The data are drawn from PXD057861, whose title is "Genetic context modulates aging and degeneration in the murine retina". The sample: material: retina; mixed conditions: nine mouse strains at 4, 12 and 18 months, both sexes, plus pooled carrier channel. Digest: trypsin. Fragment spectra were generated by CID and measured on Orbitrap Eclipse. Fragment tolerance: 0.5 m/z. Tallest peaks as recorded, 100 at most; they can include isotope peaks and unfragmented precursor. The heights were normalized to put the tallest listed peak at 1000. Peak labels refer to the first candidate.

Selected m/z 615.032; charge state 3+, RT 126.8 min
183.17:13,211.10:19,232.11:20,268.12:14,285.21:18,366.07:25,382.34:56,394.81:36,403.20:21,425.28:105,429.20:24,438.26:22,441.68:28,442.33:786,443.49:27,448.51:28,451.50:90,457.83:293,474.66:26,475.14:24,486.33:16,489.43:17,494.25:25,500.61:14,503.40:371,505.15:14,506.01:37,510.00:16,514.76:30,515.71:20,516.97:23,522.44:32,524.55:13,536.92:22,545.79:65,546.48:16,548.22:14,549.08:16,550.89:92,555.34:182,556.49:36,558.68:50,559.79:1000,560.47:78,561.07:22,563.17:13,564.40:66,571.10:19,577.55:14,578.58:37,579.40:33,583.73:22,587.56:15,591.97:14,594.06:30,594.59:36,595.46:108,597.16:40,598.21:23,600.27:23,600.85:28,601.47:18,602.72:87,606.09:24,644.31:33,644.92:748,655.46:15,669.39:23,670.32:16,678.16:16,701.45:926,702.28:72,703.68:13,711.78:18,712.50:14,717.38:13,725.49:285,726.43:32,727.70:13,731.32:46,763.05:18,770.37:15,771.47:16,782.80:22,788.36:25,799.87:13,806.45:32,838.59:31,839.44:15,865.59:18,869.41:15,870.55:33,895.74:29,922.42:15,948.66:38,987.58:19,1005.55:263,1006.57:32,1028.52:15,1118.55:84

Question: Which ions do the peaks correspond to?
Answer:
442.33,y4
555.34,y5
725.49,y7
838.59,y8
895.74,y9
448.51,y9^2
602.72,b3
788.36,b5
948.66,b6
1005.55,b7
503.40,b7^2
1118.55,b8
559.79,b8^2
644.92,b10^2
701.45,b11^2
806.45,b13^2
425.28,y4-NH3
595.46,y6-NH3
550.89,b8-H2O^2
443.49,y4 M+1
556.49,y5 M+1
726.43,y7 M+1
839.44,y8 M+1
1006.57,b7 M+1

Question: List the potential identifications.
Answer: (+304.21)-ALLEGC(+57.02)GLLGLPLGR
Conf.: confident

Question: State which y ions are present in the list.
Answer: y4, y5, y7, y8 and y9.

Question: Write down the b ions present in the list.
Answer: b3, b5, b6, b7, b8, b10, b11 and b13.